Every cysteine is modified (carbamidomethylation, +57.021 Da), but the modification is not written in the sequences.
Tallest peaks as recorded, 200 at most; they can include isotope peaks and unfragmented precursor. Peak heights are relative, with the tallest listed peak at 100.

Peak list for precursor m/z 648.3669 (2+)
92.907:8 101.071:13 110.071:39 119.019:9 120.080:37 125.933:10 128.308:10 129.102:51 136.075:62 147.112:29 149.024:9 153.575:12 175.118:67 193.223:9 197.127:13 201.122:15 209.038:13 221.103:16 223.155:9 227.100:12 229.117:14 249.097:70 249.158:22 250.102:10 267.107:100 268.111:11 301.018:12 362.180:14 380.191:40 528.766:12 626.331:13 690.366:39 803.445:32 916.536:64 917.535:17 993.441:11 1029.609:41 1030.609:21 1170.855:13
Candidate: EHILLSTVLDR
How sure: 90%
Alternatives: -
Mods: none
Error: -4.1 ppm
Explained intensity: 50%
Observed mass: 1294.719 Da
Stretches of unproven order: E1-H2, S6-D10
Matched peaks: 267.107 b2 | 249.097 b2-H2O | 175.118 y1 | 916.536 y8 | 380.191 b3 | 690.366 y6 | 110.071 Imm-H | 917.535 y8 iso1 | 201.122 LS internal | 229.117 LD internal | 362.180 b3-H2O | 268.111 b2 iso1 | 250.102 b2-H2O iso1

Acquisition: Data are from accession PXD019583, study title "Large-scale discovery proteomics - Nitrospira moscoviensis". The analysed material came from Nitrospira moscoviensis. Experimental condition: run type: fraction series; strain: M-1; genome: NZ_CP011801.1; material: cells; medium: NOB mineral salts medium with nitrite; setting: membrane bioreactor, steady state; extract: soluble protein fraction, high pH reversed-phase fractionated; fraction: high pH fraction 5. Proteins were proteolysed with trypsin. The peptides were measured on Q Exactive.